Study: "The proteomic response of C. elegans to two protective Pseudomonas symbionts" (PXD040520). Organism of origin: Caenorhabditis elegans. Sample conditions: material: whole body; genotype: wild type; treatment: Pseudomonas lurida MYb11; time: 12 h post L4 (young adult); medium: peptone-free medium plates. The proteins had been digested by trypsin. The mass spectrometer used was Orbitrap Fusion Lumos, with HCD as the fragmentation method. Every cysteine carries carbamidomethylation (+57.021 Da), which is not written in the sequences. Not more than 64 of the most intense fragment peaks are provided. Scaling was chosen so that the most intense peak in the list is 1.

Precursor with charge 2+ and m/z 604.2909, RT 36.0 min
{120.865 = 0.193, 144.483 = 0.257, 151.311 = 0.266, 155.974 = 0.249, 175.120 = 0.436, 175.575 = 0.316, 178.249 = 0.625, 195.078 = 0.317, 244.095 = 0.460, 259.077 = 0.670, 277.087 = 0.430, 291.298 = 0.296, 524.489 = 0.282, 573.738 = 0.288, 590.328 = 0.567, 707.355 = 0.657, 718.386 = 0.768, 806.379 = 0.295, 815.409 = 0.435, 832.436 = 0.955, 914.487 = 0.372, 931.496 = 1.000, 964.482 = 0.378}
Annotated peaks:
175.120 y1
590.328 y5
718.386 y6
832.436 y7
931.496 y8
277.087 b2
815.409 y7-NH3
914.487 y8-NH3
259.077 b2-H2O
Best candidate: EM[+15.9949]VNQSTNLR
Confidence in the match: confident
PTMs: oxidation on M2
Elemental formula: C47H82N16O19S
Monoisotopic mass: 1206.5663 Da
Protein: Eukaryotic translation initiation factor 3 subunit D (eif-3.D, P30642)
Residues: 124-133
Organism: Caenorhabditis elegans
Order taken from the database: E1-M2, S6-L9